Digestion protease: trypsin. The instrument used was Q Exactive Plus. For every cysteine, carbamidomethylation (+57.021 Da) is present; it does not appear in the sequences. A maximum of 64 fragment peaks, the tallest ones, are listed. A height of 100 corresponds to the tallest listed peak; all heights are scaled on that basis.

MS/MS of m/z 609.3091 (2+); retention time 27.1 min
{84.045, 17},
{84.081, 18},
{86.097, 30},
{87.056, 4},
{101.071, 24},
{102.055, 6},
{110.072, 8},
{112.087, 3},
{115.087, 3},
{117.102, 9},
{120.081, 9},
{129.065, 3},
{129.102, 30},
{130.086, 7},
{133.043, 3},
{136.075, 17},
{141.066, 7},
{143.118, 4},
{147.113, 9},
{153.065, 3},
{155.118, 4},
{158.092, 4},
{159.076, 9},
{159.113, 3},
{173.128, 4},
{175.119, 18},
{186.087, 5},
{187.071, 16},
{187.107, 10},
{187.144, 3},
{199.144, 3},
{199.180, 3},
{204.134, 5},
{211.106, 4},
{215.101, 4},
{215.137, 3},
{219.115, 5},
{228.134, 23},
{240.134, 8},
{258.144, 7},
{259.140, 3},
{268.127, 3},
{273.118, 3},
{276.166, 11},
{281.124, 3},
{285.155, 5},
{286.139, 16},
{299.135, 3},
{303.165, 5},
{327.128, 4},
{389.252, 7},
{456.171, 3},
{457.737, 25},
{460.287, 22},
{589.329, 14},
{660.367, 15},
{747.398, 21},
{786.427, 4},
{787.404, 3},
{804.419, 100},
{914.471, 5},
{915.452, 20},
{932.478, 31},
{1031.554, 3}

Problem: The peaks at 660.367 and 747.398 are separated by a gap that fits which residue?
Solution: The gap comes to 87.031. The residue that fits is serine (S), residue mass 87.032.

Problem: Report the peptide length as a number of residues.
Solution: Its length is 12 residues.

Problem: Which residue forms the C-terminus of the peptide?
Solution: Arginine [R].

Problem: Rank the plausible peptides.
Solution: ADVQGSAEALTR
ID confidence: 99%

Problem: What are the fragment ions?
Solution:
- y8+, 804.419
- y9+, 932.478
- imm. L/I, 86.097
- y9-H2O++, 457.737
- imm. Q, 101.071
- internal VQ, 228.134
- y4+, 460.287
- y7+, 747.398
- y9-NH3+, 915.452
- y1+, 175.119
- imm. E-H2O, 84.045
- b3+, 286.139
- b2+, 187.071
- y6+, 660.367
- y5+, 589.329
- y2+, 276.166
- internal DV-CO, 187.107
- a2+, 159.076
- a3+, 258.144
- y3+, 389.252
- imm. E, 102.055
- internal QG, 186.087
- internal VQG, 285.155
- y9-H2O+, 914.471
- y1-NH3+, 158.092
- internal DV, 215.101
- y2-NH3+, 259.140
- imm. R-NH3, 112.087
- internal LT-CO, 187.144
- y10+, 1031.554
- internal QGS, 273.118
- internal LT, 215.137
- b3-H2O+, 268.127